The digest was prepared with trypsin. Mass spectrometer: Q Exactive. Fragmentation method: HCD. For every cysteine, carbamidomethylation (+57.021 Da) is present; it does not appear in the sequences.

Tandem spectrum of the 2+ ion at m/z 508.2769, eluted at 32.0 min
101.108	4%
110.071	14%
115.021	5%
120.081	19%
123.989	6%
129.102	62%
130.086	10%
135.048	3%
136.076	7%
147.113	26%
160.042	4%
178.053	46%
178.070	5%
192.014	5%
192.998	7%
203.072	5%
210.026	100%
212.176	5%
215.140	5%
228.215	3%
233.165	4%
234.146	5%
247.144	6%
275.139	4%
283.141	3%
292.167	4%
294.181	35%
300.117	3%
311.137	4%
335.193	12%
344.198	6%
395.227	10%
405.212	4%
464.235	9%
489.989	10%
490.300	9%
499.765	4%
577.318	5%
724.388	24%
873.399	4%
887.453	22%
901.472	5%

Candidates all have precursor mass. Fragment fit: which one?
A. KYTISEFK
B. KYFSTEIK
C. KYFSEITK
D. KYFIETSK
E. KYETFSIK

KYFIETSK (D).

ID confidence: very high
Marked peaks: a1 101.108; imm. F 120.081; y1-18 129.102; y1-17 130.086; imm. Y 136.076; y1 147.113; y2 234.146; b2-17 275.139; b2 292.167; y3 335.193; y4 464.235; p-17^2+ 499.765; y5 577.318; y6 724.388; y7 887.453